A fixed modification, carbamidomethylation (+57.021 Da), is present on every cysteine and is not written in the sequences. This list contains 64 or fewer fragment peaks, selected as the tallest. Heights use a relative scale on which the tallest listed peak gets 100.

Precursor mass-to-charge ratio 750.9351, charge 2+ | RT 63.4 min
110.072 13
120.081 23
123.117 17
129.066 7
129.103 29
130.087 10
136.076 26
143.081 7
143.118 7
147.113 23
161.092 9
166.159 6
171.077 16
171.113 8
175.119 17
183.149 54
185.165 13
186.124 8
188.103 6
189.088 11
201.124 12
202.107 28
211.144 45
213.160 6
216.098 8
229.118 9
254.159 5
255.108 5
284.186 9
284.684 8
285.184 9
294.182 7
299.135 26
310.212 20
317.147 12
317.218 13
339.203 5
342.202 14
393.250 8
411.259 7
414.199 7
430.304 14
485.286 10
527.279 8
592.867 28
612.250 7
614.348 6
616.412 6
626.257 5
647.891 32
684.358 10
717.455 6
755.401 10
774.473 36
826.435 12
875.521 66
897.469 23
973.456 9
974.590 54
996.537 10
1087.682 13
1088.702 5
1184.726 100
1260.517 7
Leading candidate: TSQPIVTGTSVLGIK (firm)
Modifications: none
Formula: C66H117N17O22
Mass error: -0.2 ppm
Intensity explained: 67%
Residues whose order the peaks leave open: T1-S2, T9-V11, G13-I14
Fragment assignments:
m/z 129.10: y1-H2O+
m/z 130.09: y1-NH3+
m/z 143.12: internal-LG-CO
m/z 147.11: y1+
m/z 161.09: a2+
m/z 171.08: b2-H2O+
m/z 171.11: internal-LG
m/z 183.15: internal-PI-CO
m/z 185.17: internal-IV-CO
m/z 188.10: internal-SQ-CO
m/z 189.09: b2+
m/z 201.12: internal-VT
m/z 211.14: internal-PI
m/z 213.16: internal-IV
m/z 216.10: internal-SQ
m/z 299.14: b3-H2O+
m/z 310.21: internal-PIV
m/z 317.15: b3+
m/z 317.22: y3+
m/z 339.20: internal-QPI
m/z 411.26: internal-PIVT
m/z 414.20: b4+
m/z 430.30: y4+
m/z 527.28: b5+
m/z 592.87: y12++
m/z 647.89: y13-H2O++
m/z 717.46: y7+
m/z 774.47: y8+
m/z 875.52: y9+
m/z 974.59: y10+
m/z 1087.68: y11+
m/z 1184.73: y12+

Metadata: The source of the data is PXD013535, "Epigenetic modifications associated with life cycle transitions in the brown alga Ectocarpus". In terms of species, the sample is from Ectocarpus siliculosus. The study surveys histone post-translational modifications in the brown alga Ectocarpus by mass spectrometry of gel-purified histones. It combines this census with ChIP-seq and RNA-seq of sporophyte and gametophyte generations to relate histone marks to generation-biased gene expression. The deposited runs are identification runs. Conditions of this sample: strain: Ec32; material: histones from isolated nuclei; extract: acid-extracted histones, SDS-PAGE gel band, protease digest. Digestion protease: trypsin. Instrument: Q Exactive HF-X; fragmentation: HCD.